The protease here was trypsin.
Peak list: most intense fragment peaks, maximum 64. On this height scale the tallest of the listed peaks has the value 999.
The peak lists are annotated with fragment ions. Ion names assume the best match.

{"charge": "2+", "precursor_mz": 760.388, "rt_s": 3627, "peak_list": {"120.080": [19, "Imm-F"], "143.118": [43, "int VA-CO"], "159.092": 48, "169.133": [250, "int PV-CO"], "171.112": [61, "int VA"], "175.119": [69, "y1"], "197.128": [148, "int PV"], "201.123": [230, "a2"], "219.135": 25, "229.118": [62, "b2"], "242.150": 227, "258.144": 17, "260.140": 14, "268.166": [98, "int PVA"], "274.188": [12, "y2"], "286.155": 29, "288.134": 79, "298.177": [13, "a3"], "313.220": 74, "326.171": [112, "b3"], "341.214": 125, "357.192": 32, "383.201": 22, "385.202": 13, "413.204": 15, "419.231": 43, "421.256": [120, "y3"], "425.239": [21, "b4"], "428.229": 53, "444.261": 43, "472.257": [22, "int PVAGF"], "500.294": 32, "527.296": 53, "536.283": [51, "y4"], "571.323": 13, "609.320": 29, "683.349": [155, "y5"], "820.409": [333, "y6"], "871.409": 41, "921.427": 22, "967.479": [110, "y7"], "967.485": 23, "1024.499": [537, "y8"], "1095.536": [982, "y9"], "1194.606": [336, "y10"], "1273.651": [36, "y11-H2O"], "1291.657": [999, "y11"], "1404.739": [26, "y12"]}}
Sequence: DLPVAGFHFDFVR - 99%
Modified residues: none | Share of listed intensity explained: 82% | Bonds covered: 12 of 12 | Measured neutral mass: 1518.761 Da | Stretches of unproven order: none